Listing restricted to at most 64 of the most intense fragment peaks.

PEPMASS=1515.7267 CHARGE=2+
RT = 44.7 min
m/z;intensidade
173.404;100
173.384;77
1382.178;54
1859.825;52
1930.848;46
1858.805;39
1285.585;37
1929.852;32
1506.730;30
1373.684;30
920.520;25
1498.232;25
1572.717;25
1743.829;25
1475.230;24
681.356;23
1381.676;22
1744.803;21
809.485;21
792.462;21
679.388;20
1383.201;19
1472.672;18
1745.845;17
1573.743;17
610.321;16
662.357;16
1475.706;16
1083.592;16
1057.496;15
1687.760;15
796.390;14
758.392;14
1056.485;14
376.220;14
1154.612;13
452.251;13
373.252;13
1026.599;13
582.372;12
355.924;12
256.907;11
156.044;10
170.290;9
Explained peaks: y4 (376.220), y6 (610.321), y7 (681.356), y8 (796.390), y10 (1056.485), y12 (1285.585), y15 (1572.717), y16 (1687.760), y17 (1744.803), y18 (1859.825), y19 (1930.848), b6 (582.372), b8 (809.485), b17 (1745.845), b5-NH3 (452.251), b7-NH3 (679.388), b8-NH3 (792.462), b9-NH3 (920.520), b10-NH3 (1083.592), b11-NH3 (1154.612), parent-H2O++ (1506.730), y10 isotope (1057.496)
Candidate sequences:
* GLALNLNLQYAN[Deamidated]GN[Deamidated]TSVTQEMDAYASAAK, 0.60
* GLALNLNLQYAN[Deamidated]GNTSVTQ[Deamidated]EMDAYASAAK, 0.15
* GLALNLNLQYANGN[Deamidated]TSVTQEMDAYASAAK as its M+1 isotope, 0.05

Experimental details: organism=Ferrimicrobium acidiphilum DSM 19497. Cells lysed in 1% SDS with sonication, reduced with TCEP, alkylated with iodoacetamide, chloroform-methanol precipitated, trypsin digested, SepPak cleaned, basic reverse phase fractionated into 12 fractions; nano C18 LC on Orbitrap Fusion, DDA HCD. Sample details: run type: fraction series; strain: DSM 19497; material: cells; fraction: basic reverse phase fraction 03. Peptides were generated by digestion with trypsin. Acquired on Orbitrap Fusion with HCD.